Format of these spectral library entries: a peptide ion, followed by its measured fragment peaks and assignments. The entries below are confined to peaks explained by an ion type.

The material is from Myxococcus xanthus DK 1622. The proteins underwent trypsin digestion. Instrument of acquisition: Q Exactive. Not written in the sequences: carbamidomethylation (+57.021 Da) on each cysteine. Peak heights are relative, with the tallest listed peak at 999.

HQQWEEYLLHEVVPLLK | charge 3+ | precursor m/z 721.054
159.092 117 imm(W)
183.149 198 PL-28 internal
187.144 302 y3^2
211.144 308 PL internal
249.098 313 b2-17
251.151 95 LH internal
260.197 545 y2
266.125 598 b2
267.110 99 HE internal
324.227 155 PLL internal
366.177 118 HEV internal
376.175 155 b3-18
394.183 131 b3
465.247 173 HEVV internal
467.790 567 y8^2
470.334 999 y4
524.334 102 y9^2
569.405 150 y5
668.472 184 y6
682.822 203 b10^2
747.344 675 b11^2
796.879 576 b12^2
797.516 371 y7
838.345 403 b6
846.415 735 b13^2
884.494 162 y14^2
894.938 100 b14^2
934.575 449 y8
939.510 107 y15-18^2
940.011 163 y15-17^2
951.482 125 b15^2
1001.405 384 b7
1047.650 188 y9
1114.487 347 b8
1227.577 343 b9
Match probability: 0.99

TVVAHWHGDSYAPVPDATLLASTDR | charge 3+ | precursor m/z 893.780
197.128 81 PV internal
201.123 129 b2
213.087 90 PD internal
284.124 97 PDA internal
300.190 38 b3
385.171 50 PDAT internal
478.226 85 y4
498.255 37 PDATL internal
502.240 58 b9^2
508.287 42 b5
536.752 83 b10-18^2
545.757 128 b10^2
549.263 153 y5
571.297 38 y11-18^2
580.301 224 y11^2
618.282 144 b11-18^2
627.289 141 b11^2
653.800 56 b12-18^2
662.347 205 y6
662.807 418 b12^2
694.370 44 b6
711.335 104 b13^2
760.867 50 b14^2
775.430 124 y7
831.430 51 b7
876.482 106 y8
947.515 171 y9
1003.471 69 b9
1062.539 90 y10
1159.595 999 y11
1235.567 50 b11-18
1253.565 55 b11
1258.658 54 y12
1324.605 294 b12
1355.717 254 y13
1492.726 45 a14
1520.731 131 b14
Match probability: 0.99

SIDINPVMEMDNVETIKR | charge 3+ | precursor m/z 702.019
169.134 194 PV-28 internal
173.129 999 a2
175.119 131 y1
183.113 24 b2-18
197.129 162 PV internal
201.123 522 b2
212.103 51 NP internal
228.135 31 IN internal
229.118 129 ID internal
261.091 50 ME internal
298.141 27 b3-18
303.214 48 y2
311.171 125 NPV internal
316.150 444 b3
328.168 46 PVM internal
343.162 88 DIN internal
401.241 50 a4
416.299 22 y3
429.230 26 b4
440.214 34 DINP internal
457.212 68 PVME internal
517.346 68 y4
553.290 22 y9^2
646.389 101 y5
683.328 94 y11^2
732.862 30 y12^2
745.459 45 y6
772.880 30 y13-17^2
781.389 327 y13^2
829.903 32 y14-17^2
838.409 79 y14^2
859.500 108 y7
952.474 49 y16^2
974.528 134 y8
1105.568 167 y9
1216.602 23 y10-18
1217.591 25 y10-17
1234.610 201 y10
1365.650 276 y11
1464.718 45 y12
1561.771 69 y13
Match probability: 0.99

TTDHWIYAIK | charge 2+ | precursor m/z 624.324
110.072 280 imm(H)
129.103 536 y1-18
130.086 820 y1-17
136.076 347 imm(Y)
147.113 999 y1
175.107 172 a2
185.092 99 b2-18
203.102 80 b2
225.099 63 DH-28 internal
253.093 104 DH internal
260.196 257 y2
324.145 72 HW internal
331.233 123 y3
427.195 110 a4
439.170 90 DHW internal
455.187 151 b4
465.764 209 y7^2
494.299 133 y4
534.270 67 WIYA internal
573.801 69 y9^2
607.378 94 y5
613.271 111 a5
641.268 285 b5
754.353 278 b6
793.460 229 y6
917.418 203 b7
988.452 415 b8
1045.547 98 y8
Match probability: 0.99